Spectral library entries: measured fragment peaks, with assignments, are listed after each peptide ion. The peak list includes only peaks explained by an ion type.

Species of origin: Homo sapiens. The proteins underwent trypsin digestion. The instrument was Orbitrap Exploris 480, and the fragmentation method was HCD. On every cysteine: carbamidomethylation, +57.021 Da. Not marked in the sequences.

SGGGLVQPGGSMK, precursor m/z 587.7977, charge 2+
moz 129.102, intensity 1.00, ion y1-H2O; moz 130.086, intensity 0.05, ion y1-NH3; moz 145.061, intensity 0.10, ion b2; moz 147.113, intensity 0.09, ion y1
moz 202.082, intensity 0.06, ion b3; moz 228.134, intensity 0.09, ion internal-GGL; moz 241.093, intensity 0.05, ion b4-H2O; moz 259.104, intensity 0.21, ion b4
moz 299.135, intensity 0.04, ion internal-PGGS; moz 344.193, intensity 0.26, ion a5; moz 354.180, intensity 0.10, ion b5-H2O; moz 372.190, intensity 0.26, ion b5
moz 443.261, intensity 0.07, ion a6; moz 453.245, intensity 0.05, ion b6-H2O; moz 471.257, intensity 0.07, ion b6; moz 479.228, intensity 0.05, ion y5
moz 558.270, intensity 0.04, ion y6-H2O; moz 576.281, intensity 0.85, ion y6; moz 686.329, intensity 0.15, ion y7-H2O; moz 687.313, intensity 0.30, ion y7-NH3
moz 704.339, intensity 0.14, ion y7; moz 803.408, intensity 0.34, ion y8; moz 916.493, intensity 0.05, ion y9
Probability correct: 0.99

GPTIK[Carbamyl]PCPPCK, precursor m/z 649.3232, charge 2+
moz 127.087, intensity 0.20, ion a2; moz 129.102, intensity 0.10, ion y1-H2O; moz 147.113, intensity 0.03, ion y1; moz 155.082, intensity 0.14, ion b2
moz 171.113, intensity 0.02, ion internal-PT-CO; moz 181.098, intensity 0.02, ion internal-PT-H2O; moz 199.108, intensity 0.03, ion internal-PT; moz 228.134, intensity 0.04, ion a3
moz 238.119, intensity 0.22, ion b3-H2O; moz 256.129, intensity 0.30, ion b3; moz 258.091, intensity 0.04, ion internal-PC; moz 285.193, intensity 0.03, ion internal-IK[Carbamyl]
moz 307.144, intensity 0.05, ion y2; moz 341.218, intensity 0.14, ion a4; moz 351.202, intensity 0.15, ion b4-H2O; moz 355.143, intensity 0.02, ion internal-PCP
moz 368.230, intensity 0.02, ion internal-TIK[Carbamyl]-H2O; moz 369.213, intensity 0.08, ion b4; moz 379.671, intensity 0.04, ion y6²⁺; moz 386.240, intensity 0.04, ion internal-TIK[Carbamyl]
moz 404.196, intensity 0.06, ion y3; moz 465.220, intensity 0.02, ion y7²⁺; moz 483.238, intensity 0.05, ion y4-H2O; moz 501.249, intensity 0.78, ion y4
moz 522.304, intensity 0.02, ion b5-H2O; moz 523.289, intensity 0.03, ion b5-NH3; moz 661.279, intensity 0.10, ion y5; moz 758.332, intensity 1.00, ion y6
moz 912.407, intensity 0.17, ion y7-NH3; moz 929.434, intensity 0.13, ion y7; moz 1025.487, intensity 0.04, ion y8-NH3; moz 1042.517, intensity 0.04, ion y8
moz 1126.536, intensity 0.04, ion y9-NH3; moz 1143.563, intensity 0.03, ion y9
Probability correct: 0.90

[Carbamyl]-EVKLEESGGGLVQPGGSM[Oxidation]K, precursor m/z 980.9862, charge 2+
moz 129.102, intensity 0.63, ion y1-H2O; moz 173.056, intensity 0.13, ion b1; moz 228.171, intensity 0.14, ion internal-VK; moz 272.124, intensity 0.07, ion b2
moz 294.148, intensity 0.04, ion y2; moz 381.181, intensity 0.03, ion y3; moz 400.220, intensity 0.06, ion b3; moz 438.201, intensity 0.04, ion y4
moz 470.298, intensity 0.05, ion internal-VKLE; moz 495.224, intensity 0.04, ion y5; moz 495.292, intensity 0.08, ion b4-H2O; moz 500.272, intensity 0.03, ion internal-KLEE
moz 513.303, intensity 0.16, ion b4; moz 528.277, intensity 0.39, ion y6-CH4SO; moz 574.268, intensity 0.06, ion y6-H2O; moz 592.276, intensity 1.00, ion y6
moz 642.345, intensity 0.11, ion b5; moz 656.337, intensity 0.04, ion y7-CH4SO; moz 702.324, intensity 0.06, ion y7-H2O; moz 703.309, intensity 0.16, ion y7-NH3
moz 720.334, intensity 0.11, ion y7; moz 755.405, intensity 0.04, ion y8-CH4SO; moz 771.387, intensity 0.04, ion b6; moz 813.429, intensity 0.07, ion y17-CH4SO²⁺
moz 819.402, intensity 0.07, ion y8; moz 845.428, intensity 0.13, ion y17²⁺; moz 862.964, intensity 0.07, ion y18-CH4SO²⁺; moz 894.963, intensity 0.11, ion y18²⁺
moz 948.986, intensity 0.16, ion precursor-CH4SO²⁺; moz 989.510, intensity 0.05, ion y10; moz 1039.551, intensity 0.07, ion y12-CH4SO; moz 1046.531, intensity 0.06, ion y11
moz 1103.552, intensity 0.12, ion y12; moz 1126.587, intensity 0.10, ion y13-CH4SO; moz 1190.584, intensity 0.18, ion y13; moz 1241.637, intensity 0.05, ion b12
moz 1255.629, intensity 0.09, ion y14-CH4SO; moz 1319.625, intensity 0.14, ion y14; moz 1352.667, intensity 0.04, ion b13-NH3; moz 1369.697, intensity 0.12, ion b13
moz 1384.672, intensity 0.11, ion y15-CH4SO; moz 1448.669, intensity 0.14, ion y15; moz 1497.755, intensity 0.08, ion y16-CH4SO; moz 1561.752, intensity 0.12, ion y16
Probability correct: 0.90